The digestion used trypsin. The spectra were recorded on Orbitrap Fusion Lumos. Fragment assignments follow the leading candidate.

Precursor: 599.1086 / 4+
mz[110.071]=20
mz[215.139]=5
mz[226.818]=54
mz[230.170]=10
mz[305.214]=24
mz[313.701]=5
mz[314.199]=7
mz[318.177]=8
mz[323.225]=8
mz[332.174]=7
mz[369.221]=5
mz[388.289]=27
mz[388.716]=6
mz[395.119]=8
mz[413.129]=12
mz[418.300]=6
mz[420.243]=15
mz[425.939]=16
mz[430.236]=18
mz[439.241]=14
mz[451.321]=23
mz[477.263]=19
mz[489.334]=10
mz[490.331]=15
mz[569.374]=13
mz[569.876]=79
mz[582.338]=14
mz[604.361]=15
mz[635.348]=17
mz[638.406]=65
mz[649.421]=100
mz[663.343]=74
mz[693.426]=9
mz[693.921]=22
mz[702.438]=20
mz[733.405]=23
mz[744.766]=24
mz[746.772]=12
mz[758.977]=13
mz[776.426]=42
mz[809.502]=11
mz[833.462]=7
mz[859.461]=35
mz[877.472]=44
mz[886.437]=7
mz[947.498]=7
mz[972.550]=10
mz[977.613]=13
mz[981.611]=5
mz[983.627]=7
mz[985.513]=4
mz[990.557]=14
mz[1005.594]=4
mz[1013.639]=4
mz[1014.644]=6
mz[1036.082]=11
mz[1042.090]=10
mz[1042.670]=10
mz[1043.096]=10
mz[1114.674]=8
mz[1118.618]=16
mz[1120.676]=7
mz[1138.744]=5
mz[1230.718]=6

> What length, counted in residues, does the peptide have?
Residue count: 13.

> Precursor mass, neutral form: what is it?
The m/z less the proton mass (1.00728), all multiplied by 4, is 2392.405 Da.

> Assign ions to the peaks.
y3: 649.421
y5^2+: 569.876
b3: 663.343
y6^2+: 638.406
b5: 877.472
b4: 776.426
b5-H2O: 859.461
cleaved tag: 305.214
y1: 451.321
y7-NH3^2+: 693.921
y7^2+: 702.438
H immonium: 110.071
b2: 477.263
a3: 635.348
y6^3+: 425.939
b7: 1118.618
GK(tmtpro) internal: 490.331
b1: 420.243
b10^3+: 582.338
b6: 990.557
y8^2+: 758.977
y9^2+: 809.502
b6-H2O: 972.550
y7-H2O^2+: 693.426
LT internal: 215.139
y5: 1138.744

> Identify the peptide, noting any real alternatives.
{"(tmtpro)-DGWLTIQHGK(tmtpro)PTK(tmtpro)": "high, 99%"}

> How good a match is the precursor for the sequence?
The expected m/z is 599.1085, making the error +0.2 ppm.

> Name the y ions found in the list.
y1, y3, y5, y6, y7, y8 and y9.

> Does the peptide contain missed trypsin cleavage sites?
None present.